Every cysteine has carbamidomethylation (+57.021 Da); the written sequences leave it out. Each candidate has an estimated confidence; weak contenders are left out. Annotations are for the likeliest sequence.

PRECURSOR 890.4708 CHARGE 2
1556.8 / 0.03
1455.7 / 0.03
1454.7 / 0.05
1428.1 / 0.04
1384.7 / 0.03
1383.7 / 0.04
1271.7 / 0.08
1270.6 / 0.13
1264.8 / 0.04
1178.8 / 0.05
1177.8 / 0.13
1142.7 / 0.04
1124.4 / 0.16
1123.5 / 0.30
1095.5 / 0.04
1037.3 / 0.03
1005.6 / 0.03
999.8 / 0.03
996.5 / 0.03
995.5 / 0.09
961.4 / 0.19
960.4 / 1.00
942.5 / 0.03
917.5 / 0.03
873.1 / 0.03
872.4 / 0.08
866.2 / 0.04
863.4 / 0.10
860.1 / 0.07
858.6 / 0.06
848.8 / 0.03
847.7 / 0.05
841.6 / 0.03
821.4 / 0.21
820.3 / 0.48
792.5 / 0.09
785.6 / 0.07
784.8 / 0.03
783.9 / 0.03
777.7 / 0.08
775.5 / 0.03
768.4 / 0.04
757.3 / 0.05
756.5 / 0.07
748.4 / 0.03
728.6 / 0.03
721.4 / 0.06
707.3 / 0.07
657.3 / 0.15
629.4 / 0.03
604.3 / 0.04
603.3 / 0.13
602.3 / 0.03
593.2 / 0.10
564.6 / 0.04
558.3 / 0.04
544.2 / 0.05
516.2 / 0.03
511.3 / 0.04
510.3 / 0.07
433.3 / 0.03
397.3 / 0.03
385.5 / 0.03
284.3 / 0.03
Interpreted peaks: 397.3 is b4 | 510.3 is b5 | 516.2 is y4 | 603.3 is y5 | 604.3 is y5 iso1 | 629.4 is a6 | 657.3 is b6 | 748.4 is y6-H2O | 777.7 is y13^2 | 792.5 is a7 | 820.3 is b7 | 821.4 is b7 iso1 | 863.4 is y7 | 917.5 is b8 | 942.5 is y8-H2O | 960.4 is y8 | 961.4 is y8 iso1 | 1123.5 is y9 | 1124.4 is y9 iso1 | 1177.8 is b10 | 1178.8 is b10 iso1 | 1270.6 is y10 | 1271.7 is y10 iso1 | 1383.7 is y11 | 1384.7 is y11 iso1 | 1454.7 is y12 | 1455.7 is y12 iso1 | 1556.8 is b13
Suggested sequence: LIVALM[Oxidation]YPPYSYEAK[Label:13C(6)]
Posterior probability: 0.99
Elemental formula: C79[13C]6H128N16O23S; Monoisotopic mass: 1778.9260 Da; Precursor mass error: +0.6 ppm; Explained intensity: 70%; Bonds covered: 10 of 14; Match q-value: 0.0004; Neutral mass: 1778.927 Da; Residues the ladder does not order: P9-Y10, Y12-E13, A14-K15

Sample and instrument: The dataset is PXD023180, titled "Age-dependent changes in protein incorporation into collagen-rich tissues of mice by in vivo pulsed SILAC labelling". Species of origin: Mus musculus. Sample conditions: treatment: pulsed SILAC heavy lysine diet. Proteins were subjected to digestion with trypsin. How were the ions fragmented? By CID. Fragment m/z values are accurate only to about 0.5.